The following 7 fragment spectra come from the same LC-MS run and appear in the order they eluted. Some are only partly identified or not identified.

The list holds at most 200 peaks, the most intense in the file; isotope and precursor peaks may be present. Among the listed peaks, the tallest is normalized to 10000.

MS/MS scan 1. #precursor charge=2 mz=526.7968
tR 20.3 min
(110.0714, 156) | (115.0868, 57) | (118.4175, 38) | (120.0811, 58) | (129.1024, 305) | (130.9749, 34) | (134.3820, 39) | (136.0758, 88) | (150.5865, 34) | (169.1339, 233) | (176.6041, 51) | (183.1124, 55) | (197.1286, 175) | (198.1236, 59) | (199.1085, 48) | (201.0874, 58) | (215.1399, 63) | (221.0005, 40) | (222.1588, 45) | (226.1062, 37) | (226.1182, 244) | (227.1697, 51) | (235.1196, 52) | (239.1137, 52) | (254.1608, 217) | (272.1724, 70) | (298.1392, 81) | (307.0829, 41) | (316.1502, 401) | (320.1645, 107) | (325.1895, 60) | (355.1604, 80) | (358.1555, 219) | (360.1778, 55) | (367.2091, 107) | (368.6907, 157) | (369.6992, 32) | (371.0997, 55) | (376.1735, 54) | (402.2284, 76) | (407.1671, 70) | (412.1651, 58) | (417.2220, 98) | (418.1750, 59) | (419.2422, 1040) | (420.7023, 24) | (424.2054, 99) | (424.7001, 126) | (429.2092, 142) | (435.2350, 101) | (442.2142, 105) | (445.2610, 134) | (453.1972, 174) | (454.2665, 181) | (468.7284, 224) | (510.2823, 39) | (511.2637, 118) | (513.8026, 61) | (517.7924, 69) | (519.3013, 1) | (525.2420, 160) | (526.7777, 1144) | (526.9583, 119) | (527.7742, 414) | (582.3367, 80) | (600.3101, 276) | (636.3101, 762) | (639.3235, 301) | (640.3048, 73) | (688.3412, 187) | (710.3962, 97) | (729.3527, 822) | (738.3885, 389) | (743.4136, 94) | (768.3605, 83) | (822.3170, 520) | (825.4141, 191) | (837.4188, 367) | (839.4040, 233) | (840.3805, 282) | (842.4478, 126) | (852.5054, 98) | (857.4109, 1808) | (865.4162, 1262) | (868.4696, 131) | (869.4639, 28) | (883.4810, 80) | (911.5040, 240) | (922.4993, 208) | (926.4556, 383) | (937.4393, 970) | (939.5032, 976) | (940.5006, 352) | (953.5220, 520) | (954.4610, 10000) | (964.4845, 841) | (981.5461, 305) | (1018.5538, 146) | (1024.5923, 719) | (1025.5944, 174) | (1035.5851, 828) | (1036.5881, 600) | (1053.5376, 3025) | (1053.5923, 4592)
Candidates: no reliable match

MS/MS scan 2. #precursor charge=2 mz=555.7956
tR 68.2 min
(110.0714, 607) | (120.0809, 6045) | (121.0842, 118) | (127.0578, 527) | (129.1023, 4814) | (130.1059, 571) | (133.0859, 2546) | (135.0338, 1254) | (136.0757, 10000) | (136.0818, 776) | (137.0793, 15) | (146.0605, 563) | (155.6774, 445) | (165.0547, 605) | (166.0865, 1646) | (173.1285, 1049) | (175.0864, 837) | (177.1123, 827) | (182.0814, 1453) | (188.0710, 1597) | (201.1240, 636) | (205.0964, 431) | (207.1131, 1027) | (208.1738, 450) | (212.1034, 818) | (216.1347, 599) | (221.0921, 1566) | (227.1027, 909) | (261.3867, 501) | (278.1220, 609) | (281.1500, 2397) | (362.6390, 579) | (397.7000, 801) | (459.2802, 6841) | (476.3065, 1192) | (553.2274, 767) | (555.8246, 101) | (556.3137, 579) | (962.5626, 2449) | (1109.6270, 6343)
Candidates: none found

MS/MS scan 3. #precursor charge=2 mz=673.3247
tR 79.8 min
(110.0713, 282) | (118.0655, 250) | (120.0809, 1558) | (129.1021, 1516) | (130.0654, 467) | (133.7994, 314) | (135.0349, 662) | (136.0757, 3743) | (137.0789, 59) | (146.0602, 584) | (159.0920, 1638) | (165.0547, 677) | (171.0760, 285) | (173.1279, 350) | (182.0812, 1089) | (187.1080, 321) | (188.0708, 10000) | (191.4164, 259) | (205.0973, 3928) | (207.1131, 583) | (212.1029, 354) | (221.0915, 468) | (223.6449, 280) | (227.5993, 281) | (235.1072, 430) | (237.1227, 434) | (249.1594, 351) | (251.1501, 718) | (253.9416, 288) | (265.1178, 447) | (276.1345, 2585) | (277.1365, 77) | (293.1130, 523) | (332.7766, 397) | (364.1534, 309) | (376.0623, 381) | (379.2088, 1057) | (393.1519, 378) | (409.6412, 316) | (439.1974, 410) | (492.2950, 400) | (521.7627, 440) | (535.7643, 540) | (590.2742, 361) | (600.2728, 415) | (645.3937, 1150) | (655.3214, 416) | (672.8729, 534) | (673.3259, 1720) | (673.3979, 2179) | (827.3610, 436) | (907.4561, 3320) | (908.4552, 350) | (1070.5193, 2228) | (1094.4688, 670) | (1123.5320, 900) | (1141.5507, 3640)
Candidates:
1) VSKSTQFEYAW: 0.85
Monoisotopic mass: 1344.6350 Da
Precursor error: -0.1 ppm
Share of listed intensity explained: 50%
Protein's organism: Homo sapiens
Fragment assignments: 120.0809 (immonium F), 136.0757 (immonium Y), 137.0789 (immonium Y M+1), 159.0920 (immonium W), 187.1080 (b2), 205.0973 (y1), 207.1131 (int YA-CO), 235.1072 (int YA), 265.1178 (int EY-CO), 276.1345 (y2), 277.1365 (y2 M+1), 293.1130 (int EY), 364.1534 (int EYA), 439.1974 (y3), 535.7643 (b9++), 673.3259 (p++), 907.4561 (b8), 908.4552 (b8 M+1), 1070.5193 (b9), 1123.5320 (b10-H2O), 1141.5507 (b10)

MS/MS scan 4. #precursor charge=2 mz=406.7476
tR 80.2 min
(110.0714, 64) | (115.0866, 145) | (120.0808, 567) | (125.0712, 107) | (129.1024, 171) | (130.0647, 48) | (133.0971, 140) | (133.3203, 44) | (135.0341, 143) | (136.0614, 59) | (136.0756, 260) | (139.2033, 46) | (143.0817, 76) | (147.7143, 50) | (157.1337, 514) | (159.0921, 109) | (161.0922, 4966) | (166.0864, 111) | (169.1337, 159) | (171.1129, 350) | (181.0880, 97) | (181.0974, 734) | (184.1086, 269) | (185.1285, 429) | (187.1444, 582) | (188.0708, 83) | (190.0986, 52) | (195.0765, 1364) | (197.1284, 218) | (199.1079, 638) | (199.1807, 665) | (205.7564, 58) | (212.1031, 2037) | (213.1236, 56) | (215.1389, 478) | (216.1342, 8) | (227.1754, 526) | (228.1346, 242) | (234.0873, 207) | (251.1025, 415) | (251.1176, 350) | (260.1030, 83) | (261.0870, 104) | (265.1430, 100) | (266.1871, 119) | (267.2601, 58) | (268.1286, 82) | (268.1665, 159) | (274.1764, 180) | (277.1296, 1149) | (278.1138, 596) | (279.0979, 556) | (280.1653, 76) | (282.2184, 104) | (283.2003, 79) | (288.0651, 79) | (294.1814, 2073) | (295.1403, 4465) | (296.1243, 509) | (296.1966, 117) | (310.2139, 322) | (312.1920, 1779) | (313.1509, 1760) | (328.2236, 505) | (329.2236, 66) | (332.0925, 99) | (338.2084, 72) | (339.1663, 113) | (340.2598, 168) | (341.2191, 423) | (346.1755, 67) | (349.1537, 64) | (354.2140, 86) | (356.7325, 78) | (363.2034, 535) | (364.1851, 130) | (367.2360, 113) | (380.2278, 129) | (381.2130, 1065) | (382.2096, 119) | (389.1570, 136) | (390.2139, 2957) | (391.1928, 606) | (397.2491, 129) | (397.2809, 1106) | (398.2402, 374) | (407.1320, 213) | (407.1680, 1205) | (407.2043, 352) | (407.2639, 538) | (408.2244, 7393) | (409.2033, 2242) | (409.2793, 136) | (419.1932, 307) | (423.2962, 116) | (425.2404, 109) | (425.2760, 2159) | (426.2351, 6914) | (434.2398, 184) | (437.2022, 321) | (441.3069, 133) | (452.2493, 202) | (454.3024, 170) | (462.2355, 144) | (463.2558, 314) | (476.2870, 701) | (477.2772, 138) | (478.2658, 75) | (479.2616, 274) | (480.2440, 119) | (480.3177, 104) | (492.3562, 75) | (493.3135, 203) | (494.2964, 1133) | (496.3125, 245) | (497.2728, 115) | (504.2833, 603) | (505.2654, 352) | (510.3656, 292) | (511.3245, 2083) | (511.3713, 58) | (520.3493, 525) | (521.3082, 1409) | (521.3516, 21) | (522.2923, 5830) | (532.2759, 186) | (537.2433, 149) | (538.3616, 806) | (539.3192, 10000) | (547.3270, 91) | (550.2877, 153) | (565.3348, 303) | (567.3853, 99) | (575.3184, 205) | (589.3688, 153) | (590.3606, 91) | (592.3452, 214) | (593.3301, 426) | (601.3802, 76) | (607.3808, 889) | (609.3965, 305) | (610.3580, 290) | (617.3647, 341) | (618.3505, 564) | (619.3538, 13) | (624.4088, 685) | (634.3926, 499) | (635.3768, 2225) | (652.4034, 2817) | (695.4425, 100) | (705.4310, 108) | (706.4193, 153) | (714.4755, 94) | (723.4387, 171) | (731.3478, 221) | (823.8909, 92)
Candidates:
1) NPTLILAA: 0.95
Monoisotopic mass: 811.4804 Da
Precursor error: +0.4 ppm
Share of listed intensity explained: 62%
Protein's organism: Homo sapiens
Fragment assignments: 143.0817 (y2-H2O), 157.1337 (int LA-CO), 161.0922 (y2), 171.1129 (int PT-CO), 181.0974 (int PT-H2O), 184.1086 (a2), 185.1285 (int LA), 187.1444 (int TL-CO), 195.0765 (b2-NH3), 197.1284 (int TL-H2O), 199.1079 (int PT), 199.1807 (int LI-CO), 212.1031 (b2), 215.1389 (int TL), 227.1754 (int LI), 274.1764 (y3), 294.1814 (int PTL-H2O), 295.1403 (b3-H2O), 296.1243 (b3-NH3), 310.2139 (int TLI-H2O), 312.1920 (int PTL), 313.1509 (b3), 328.2236 (int TLI), 329.2236 (int TLI M+1), 340.2598 (int LIL), 398.2402 (a4), 425.2760 (int PTLI), 426.2351 (b4), 441.3069 (int TLIL), 511.3245 (a5), 521.3082 (b5-H2O), 522.2923 (b5-NH3), 538.3616 (int PTLIL), 539.3192 (b5), 609.3965 (int PTLILA), 624.4088 (a6), 634.3926 (b6-H2O), 635.3768 (b6-NH3), 652.4034 (b6), 695.4425 (a7), 705.4310 (b7-H2O), 706.4193 (b7-NH3), 723.4387 (b7)

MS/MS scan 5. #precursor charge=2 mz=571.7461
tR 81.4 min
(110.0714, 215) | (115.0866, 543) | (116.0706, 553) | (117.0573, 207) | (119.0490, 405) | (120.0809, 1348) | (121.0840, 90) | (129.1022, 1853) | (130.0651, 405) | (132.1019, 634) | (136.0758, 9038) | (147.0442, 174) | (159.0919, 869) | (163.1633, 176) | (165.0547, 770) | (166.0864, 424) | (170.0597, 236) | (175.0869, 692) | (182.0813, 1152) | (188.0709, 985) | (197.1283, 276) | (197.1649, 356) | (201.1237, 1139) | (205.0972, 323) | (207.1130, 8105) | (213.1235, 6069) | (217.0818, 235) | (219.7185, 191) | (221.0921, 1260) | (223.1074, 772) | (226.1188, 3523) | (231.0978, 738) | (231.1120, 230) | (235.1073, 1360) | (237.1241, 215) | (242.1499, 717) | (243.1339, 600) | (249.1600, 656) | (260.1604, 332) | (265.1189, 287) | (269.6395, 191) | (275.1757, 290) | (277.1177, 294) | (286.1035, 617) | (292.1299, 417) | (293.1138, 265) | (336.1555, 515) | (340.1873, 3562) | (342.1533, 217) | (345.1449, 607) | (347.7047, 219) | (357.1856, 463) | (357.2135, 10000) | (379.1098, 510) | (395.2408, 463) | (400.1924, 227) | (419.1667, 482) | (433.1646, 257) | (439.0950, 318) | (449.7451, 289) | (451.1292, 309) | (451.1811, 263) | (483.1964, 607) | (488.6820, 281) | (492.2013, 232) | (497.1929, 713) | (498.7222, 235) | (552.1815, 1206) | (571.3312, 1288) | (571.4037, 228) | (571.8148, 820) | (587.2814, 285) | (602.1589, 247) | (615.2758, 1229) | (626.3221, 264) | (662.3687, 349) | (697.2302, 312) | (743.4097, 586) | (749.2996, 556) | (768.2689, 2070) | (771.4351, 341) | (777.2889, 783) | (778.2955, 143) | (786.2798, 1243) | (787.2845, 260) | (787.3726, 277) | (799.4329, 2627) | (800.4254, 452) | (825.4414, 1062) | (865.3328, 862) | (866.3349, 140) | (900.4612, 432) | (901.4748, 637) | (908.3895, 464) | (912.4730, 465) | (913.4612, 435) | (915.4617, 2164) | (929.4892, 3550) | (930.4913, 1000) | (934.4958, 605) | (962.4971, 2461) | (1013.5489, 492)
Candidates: no reliable match

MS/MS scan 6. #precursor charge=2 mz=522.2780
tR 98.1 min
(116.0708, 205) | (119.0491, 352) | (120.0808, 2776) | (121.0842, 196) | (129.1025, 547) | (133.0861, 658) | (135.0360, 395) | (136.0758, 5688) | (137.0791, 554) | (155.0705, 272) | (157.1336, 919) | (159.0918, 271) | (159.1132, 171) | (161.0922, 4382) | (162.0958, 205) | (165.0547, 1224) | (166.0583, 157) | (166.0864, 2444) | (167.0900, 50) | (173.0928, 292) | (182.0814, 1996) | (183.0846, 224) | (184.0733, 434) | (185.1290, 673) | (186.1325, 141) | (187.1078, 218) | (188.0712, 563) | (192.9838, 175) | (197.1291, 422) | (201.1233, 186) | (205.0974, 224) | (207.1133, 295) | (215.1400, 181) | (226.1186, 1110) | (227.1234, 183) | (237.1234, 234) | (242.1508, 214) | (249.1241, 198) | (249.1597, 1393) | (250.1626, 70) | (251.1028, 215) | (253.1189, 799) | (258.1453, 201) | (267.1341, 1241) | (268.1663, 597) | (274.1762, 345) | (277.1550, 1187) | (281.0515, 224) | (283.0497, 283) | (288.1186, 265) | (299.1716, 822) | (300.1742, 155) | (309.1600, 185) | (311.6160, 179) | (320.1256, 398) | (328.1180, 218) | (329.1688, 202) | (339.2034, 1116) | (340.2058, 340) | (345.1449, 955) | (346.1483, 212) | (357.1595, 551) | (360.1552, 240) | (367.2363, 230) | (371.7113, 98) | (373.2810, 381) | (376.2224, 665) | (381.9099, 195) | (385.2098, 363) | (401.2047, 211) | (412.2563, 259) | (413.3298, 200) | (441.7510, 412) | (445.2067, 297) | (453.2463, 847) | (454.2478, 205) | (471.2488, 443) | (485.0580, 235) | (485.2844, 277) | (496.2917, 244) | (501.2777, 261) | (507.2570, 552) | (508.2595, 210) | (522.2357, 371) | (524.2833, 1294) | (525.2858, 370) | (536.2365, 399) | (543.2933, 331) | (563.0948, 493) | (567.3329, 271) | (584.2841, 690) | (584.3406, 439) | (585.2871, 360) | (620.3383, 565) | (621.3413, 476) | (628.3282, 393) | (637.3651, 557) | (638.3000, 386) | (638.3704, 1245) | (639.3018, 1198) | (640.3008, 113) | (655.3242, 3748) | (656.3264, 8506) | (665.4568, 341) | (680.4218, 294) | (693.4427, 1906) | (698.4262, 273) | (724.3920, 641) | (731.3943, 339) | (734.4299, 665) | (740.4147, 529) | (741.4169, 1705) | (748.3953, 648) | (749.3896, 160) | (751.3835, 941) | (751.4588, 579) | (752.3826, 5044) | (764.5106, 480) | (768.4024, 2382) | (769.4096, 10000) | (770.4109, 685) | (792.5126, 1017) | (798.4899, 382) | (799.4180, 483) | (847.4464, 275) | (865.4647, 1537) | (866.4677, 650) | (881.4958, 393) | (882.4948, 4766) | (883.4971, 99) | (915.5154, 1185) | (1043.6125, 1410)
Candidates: no confident match

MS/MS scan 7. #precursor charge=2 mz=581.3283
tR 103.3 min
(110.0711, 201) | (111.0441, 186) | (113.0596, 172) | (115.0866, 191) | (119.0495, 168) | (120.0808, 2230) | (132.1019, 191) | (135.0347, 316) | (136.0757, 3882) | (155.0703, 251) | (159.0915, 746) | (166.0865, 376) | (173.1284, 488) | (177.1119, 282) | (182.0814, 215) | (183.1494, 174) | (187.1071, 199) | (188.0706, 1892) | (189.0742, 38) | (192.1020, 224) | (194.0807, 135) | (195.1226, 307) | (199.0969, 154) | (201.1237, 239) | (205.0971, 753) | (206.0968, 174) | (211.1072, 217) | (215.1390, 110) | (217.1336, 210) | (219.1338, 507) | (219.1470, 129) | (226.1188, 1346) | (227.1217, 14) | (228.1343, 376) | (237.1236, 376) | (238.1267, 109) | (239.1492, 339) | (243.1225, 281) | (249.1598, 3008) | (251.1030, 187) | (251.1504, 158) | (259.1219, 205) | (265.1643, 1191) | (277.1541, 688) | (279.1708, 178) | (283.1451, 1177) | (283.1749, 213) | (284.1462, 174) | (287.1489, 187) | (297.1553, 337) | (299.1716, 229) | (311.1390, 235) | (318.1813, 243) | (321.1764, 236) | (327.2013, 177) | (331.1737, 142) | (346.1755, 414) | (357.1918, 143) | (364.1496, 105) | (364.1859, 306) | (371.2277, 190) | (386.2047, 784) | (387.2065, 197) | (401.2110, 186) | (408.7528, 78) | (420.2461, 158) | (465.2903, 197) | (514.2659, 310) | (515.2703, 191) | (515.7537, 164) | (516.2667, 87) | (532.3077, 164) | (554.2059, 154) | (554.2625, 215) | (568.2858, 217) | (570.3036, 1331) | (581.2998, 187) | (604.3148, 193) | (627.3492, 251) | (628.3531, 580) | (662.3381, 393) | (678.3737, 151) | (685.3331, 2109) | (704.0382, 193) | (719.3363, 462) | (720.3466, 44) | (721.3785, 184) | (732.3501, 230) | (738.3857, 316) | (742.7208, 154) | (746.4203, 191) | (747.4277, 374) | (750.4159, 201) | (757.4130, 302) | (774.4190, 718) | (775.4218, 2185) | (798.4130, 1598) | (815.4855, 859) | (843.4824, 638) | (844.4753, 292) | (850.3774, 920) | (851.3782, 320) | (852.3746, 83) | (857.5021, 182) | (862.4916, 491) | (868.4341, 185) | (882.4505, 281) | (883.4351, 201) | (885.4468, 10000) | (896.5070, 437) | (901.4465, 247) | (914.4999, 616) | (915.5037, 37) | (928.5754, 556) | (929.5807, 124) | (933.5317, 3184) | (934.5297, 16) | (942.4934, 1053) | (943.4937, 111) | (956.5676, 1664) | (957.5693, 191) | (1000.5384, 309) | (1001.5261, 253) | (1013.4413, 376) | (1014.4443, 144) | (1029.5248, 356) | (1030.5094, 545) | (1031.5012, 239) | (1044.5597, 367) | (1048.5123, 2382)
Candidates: not identified
Seems to contain ions of: IYSIDFTRF (2+, m/z 581.30): 166.0865 (y1), 277.1541 (b2), 364.1859 (b3), 570.3036 (y4), 685.3331 (y5), 798.4130 (y6), 885.4468 (y7), 1048.5123 (y8)

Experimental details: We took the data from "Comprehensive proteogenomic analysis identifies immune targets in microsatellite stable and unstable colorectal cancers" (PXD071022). Source species: Homo sapiens. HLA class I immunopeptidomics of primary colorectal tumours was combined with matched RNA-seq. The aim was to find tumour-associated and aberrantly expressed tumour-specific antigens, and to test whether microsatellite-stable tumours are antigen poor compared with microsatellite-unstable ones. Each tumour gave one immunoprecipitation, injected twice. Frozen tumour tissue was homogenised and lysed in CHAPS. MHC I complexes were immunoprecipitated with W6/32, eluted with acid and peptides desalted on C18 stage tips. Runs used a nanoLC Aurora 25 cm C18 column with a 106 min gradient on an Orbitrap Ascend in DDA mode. The peptides went into the measurement without being digested by a protease. The instrument in this experiment was Orbitrap Ascend.